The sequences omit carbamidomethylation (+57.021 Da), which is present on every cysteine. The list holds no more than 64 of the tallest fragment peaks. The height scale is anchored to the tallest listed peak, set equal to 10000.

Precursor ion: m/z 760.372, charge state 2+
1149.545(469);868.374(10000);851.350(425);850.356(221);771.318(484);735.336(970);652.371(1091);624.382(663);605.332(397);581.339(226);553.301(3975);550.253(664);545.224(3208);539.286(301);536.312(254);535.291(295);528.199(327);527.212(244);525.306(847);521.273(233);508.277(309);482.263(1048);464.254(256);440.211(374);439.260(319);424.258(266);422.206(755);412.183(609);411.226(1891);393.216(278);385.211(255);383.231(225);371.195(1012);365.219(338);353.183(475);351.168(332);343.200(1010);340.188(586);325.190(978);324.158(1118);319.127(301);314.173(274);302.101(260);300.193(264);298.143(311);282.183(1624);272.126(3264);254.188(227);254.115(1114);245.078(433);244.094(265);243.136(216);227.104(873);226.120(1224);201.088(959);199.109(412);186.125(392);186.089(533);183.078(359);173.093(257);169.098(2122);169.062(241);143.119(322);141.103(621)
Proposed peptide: EAAVPALPPEPEGQD (near certain)
Modified residues: none; Molecular formula: C66H102N16O25; Share of listed intensity explained: 65%; Backbone bonds with an ion: 8 of 14; Residues the ladder does not order: E1-A2, P5-A6, P9-E10, P11-E12, G13-D15
What each peak is: 868.374 = y8; 272.126 = b3; 545.224 = y5; 169.098 = internal PA; 282.183 = internal PAL; 324.158 = internal PPE; 254.115 = b3-H2O; 652.371 = b7; 371.195 = b4; 343.200 = a4; 201.088 = b2; 227.104 = internal PE; 550.253 = internal PPEPE; 141.103 = internal PA-CO; 412.183 = internal PEGQ; 186.089 = internal GQ; 771.318 = y7; 353.183 = b4-H2O; 1149.545 = y11; 245.078 = y2-NH3; 851.350 = y8-NH3; 199.109 = internal PE-CO; 605.332 = internal PALPPE; 183.078 = b2-H2O; 528.199 = y5-NH3; 319.127 = y3; 539.286 = b6; 244.094 = y2-H2O; 302.101 = y3-NH3; 173.093 = a2; 527.212 = y5-H2O; 521.273 = b6-H2O; 850.356 = y8-H2O

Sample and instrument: Biological source: Homo sapiens. Fragmentation used: HCD.